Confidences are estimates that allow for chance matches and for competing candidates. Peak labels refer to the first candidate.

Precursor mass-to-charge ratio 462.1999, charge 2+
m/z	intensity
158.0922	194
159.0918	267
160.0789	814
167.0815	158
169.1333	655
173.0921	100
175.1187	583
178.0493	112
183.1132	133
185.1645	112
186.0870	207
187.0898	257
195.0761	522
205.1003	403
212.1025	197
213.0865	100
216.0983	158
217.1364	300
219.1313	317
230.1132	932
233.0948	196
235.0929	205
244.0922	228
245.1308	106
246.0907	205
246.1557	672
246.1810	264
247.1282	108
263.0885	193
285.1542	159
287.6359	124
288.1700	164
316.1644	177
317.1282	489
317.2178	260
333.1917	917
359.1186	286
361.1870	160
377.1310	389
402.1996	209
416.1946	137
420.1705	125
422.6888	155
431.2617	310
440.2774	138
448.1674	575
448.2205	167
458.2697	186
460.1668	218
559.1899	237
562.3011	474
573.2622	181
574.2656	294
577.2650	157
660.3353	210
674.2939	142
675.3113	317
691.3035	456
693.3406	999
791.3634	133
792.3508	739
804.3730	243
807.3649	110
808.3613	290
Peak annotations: 333.1917 (y2); 448.2205 (y3); 577.2650 (y4); 691.3035 (y5); 792.3508 (y6); 233.0948 (b2); 316.1644 (y2-NH3); 205.1003 (a2); 159.0918 (W immonium)
Candidates, best first:
* MTNEDWK, probability 99%
Mods: none
Chemical formula: C39H58N10O14S
Monoisotopic mass: 922.3855 Da
Error: -0.2 ppm
Share of listed intensity explained: 18%
Backbone bonds with an ion: 5 of 6
Protein: Trigger factor (tig, Q5LR43)
Location: 94-100
Residues whose order the peaks leave open: W6-K7

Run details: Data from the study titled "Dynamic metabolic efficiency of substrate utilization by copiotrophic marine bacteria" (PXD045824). The study covers Alteromonas macleodii and Ruegeria pomeroyi DSS-3. Protease: trypsin. For these measurements the instrument was Orbitrap Fusion.